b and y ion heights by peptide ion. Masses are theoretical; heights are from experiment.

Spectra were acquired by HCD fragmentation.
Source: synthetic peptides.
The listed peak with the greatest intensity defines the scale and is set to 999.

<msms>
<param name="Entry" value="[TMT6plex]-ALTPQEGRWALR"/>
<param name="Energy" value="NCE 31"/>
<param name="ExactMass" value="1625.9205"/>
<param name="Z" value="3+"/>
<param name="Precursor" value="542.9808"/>
<peak_mz>175.119 288.203 301.207 359.240 379.725 414.291 444.246 515.339 541.811 545.319 556.802 607.325 634.851 663.867 670.370 726.912 740.450 869.493 1112.596</peak_mz>
<rel>679 40 120 60 999 190 30 839 170 200 90 80 30 170 400 819 110 350 20</rel>
<label>"y1" "y2" "b1" "y3" "y6 2+" "b2" "y7 2+" "b3" "b8 2+" "y4" "y9 2+" "y10 2+" "b9 2+" "y11 2+" "b10 2+" "b11 2+" "b5" "b6" "y9"</label>
</msms>

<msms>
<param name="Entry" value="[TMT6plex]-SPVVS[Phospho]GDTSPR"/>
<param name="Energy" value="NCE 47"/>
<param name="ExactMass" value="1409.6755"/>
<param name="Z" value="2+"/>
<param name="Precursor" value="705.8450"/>
<peak_mz>175.119 272.172 317.202 359.204 414.255 460.251 513.323 575.278 612.392 632.300</peak_mz>
<rel>430 370 579 140 40 999 370 30 70 60</rel>
<label>"y1" "y2" "b1" "y3" "b2" "y4" "b3" "y5" "b4" "y6"</label>
</msms>

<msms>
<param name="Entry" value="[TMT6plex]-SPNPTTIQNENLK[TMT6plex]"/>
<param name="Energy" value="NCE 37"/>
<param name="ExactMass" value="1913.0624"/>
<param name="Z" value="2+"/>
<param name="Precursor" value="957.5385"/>
<peak_mz>317.202 376.276 489.360 528.298 603.403 625.351 693.893 726.398 732.445 799.441 827.446 846.488 940.530 974.547 1068.589 1087.631 1188.679 1289.726 1386.779 1425.717 1597.875</peak_mz>
<rel>999 649 270 539 300 50 110 160 220 140 230 270 220 320 80 140 110 40 170 40 60</rel>
<label>"b1" "y1" "y2" "b3" "y3" "b4" "y10 2+" "b5" "y4" "y12 2+" "b6" "y5" "b7" "y6" "b8" "y7" "y8" "y9" "y10" "b11" "y12"</label>
</msms>

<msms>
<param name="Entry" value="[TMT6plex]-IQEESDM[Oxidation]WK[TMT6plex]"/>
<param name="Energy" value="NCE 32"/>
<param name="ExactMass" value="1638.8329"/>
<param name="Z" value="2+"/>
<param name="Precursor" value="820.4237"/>
<peak_mz>343.254 376.276 471.313 562.355 600.355 709.390 729.398 816.430 824.417 911.449 931.457 1040.492 1078.492 1169.535 1264.572 1297.593</peak_mz>
<rel>669 460 310 280 320 280 320 120 50 110 999 80 90 70 60 140</rel>
<label>"b1" "y1" "b2" "y2" "b3" "y3" "b4" "b5" "y4" "y5" "b6" "y6" "b7" "y7" "b8" "y8"</label>
</msms>

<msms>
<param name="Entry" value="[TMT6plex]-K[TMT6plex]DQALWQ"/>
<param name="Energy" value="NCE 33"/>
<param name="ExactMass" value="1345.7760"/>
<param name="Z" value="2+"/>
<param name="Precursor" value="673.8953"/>
<peak_mz>147.076 333.156 446.240 451.279 507.821 600.861 645.336 702.455 830.514 901.551 1014.635 1200.714</peak_mz>
<rel>150 180 10 400 999 569 20 100 40 120 190 40</rel>
<label>"y1" "y2" "y3" "b4 2+" "b5 2+" "b6 2+" "y5" "b2" "b3" "b4" "b5" "b6"</label>
</msms>

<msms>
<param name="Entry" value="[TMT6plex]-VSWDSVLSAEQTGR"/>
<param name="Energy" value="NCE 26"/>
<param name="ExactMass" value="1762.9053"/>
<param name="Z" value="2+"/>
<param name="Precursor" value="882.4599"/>
<peak_mz>329.239 416.271 461.247 717.377 748.358 861.442 903.477 1016.561 1047.543 1162.570 1303.673 1435.681</peak_mz>
<rel>714 285 285 999 143 285 285 143 714 143 143 428</rel>
<label>"b1" "b2" "y4" "b4" "y7" "y8" "b6" "b7" "y10" "y11" "b10" "y13"</label>
</msms>

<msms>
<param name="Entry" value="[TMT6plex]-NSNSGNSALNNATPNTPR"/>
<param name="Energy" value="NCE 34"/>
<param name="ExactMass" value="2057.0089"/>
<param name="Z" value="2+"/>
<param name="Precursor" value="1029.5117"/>
<peak_mz>175.119 272.172 344.213 373.219 431.245 545.288 584.315 632.320 685.363 689.342 756.400 803.385 870.443 890.417 961.454 984.486 1074.538 1097.570 1168.607 1188.581 1255.639 1302.624 1373.661 1426.703 1474.708 1513.735 1627.778 1714.810</peak_mz>
<rel>120 340 480 160 320 320 999 160 300 120 200 300 180 280 440 360 300 220 220 180 260 280 300 160 599 160 180 120</rel>
<label>"y1" "y2" "b1" "y3" "b2" "b3" "y5" "b4" "y6" "b5" "y7" "b6" "y8" "b7" "b8" "y9" "b9" "y10" "y11" "b10" "y12" "b11" "b12" "y14" "b13" "y15" "y16" "y17"</label>
</msms>

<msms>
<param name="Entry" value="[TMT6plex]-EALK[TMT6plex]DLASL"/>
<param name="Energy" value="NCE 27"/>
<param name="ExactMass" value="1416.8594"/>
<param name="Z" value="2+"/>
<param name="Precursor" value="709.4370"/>
<peak_mz>219.134 359.213 430.250 450.800 508.313 543.334 564.855 600.374 643.890 875.540 988.624 1059.661</peak_mz>
<rel>20 120 40 90 999 50 370 869 470 20 10 40</rel>
<label>"y2" "b1" "b2" "b4 2+" "b5 2+" "b3" "b6 2+" "b7 2+" "b8 2+" "y6" "y7" "y8"</label>
</msms>

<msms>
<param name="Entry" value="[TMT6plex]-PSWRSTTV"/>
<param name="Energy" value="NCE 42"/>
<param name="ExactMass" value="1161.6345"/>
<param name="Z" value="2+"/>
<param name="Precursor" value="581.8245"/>
<peak_mz>118.086 219.134 327.223 378.721 414.255 422.237 472.761 523.285 563.315 600.334 749.394 836.426</peak_mz>
<rel>333 726 61 818 908 212 272 363 182 999 151 151</rel>
<label>"y1" "y2" "b1" "b4 2+" "b2" "b5 2+" "b6 2+" "b7 2+" "y5" "b3" "y6" "y7"</label>
</msms>

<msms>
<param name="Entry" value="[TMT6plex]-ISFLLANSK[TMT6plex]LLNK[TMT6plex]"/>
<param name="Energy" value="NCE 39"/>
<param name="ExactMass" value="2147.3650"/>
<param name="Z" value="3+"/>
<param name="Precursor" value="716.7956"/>
<peak_mz>343.254 376.276 430.286 490.319 537.376 577.355 580.892 603.403 637.913 673.432 690.439 716.950 729.974 773.492 786.516 803.523 830.034 860.050 874.560 887.056 903.566 988.603 1075.635 1160.777 1274.820 1345.857</peak_mz>
<rel>390 220 160 250 70 180 120 240 130 180 260 999 170 170 130 160 110 90 90 50 330 130 20 20 50 30</rel>
<label>"b1" "y1" "b2" "y2" "y5 2+" "b3" "y6 2+" "y3" "y7 2+" "y8 2+" "b4" "b9 2+" "y9 2+" "b10 2+" "y10 2+" "b5" "b11 2+" "y11 2+" "b6" "b12 2+" "y12 2+" "b7" "b8" "y6" "y7" "y8"</label>
</msms>

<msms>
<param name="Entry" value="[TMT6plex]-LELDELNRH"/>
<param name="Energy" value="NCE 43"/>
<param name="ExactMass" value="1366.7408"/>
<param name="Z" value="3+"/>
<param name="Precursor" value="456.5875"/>
<peak_mz>156.077 312.178 343.254 426.221 472.297 539.305 585.381 668.347 700.408 783.374 829.450</peak_mz>
<rel>300 40 579 210 999 110 140 60 360 30 30</rel>
<label>"y1" "y2" "b1" "y3" "b2" "y4" "b3" "y5" "b4" "y6" "b5"</label>
</msms>